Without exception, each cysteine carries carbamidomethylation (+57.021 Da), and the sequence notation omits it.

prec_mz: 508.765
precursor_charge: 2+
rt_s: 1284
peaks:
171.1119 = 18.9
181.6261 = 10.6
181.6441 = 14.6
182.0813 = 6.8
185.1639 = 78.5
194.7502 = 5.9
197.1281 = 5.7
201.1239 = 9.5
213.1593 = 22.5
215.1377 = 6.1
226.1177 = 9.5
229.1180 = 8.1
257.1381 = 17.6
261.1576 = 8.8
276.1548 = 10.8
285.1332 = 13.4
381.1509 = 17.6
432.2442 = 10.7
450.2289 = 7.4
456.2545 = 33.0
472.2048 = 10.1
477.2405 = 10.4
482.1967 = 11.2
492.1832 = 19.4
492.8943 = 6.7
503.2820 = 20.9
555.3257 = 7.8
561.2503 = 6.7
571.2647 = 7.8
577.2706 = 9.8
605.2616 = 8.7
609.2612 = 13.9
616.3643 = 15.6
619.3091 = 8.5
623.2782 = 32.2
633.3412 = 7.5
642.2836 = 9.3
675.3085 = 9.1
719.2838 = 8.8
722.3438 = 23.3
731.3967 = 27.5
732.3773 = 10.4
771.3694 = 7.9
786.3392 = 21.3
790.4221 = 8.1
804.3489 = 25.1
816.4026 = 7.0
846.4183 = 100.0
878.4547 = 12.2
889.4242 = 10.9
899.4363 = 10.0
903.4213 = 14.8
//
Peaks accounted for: 846.42 (y8) | 731.40 (y7) | 503.28 (y5) | 171.11 (b2) | 616.36 (y6) | 276.15 (y2) | 432.24 (y4)
Call: AVDDLAGVEK
Confidence: firm, 99%
Theoretical neutral mass: 1015.5186 Da; Bond coverage: 6 of 9; From protein: Acetyl-CoA carboxylase (ACC1, Q00955); Taxon: Saccharomyces cerevisiae; Precursor neutral mass: 1015.515 Da; Termini: one end was not made by the enzyme

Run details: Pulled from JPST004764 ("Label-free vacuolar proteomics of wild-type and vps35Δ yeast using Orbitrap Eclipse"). The sample was sourced from Saccharomyces cerevisiae. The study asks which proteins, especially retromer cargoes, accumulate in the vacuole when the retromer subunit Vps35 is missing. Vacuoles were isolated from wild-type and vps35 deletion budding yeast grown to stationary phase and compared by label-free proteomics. Sample details: strain: BY4741; material: isolated vacuoles; genotype: wild type; time: stationary phase. The peptides result from digestion with trypsin. Peptides were fragmented with HCD and the spectra were recorded on Orbitrap Eclipse.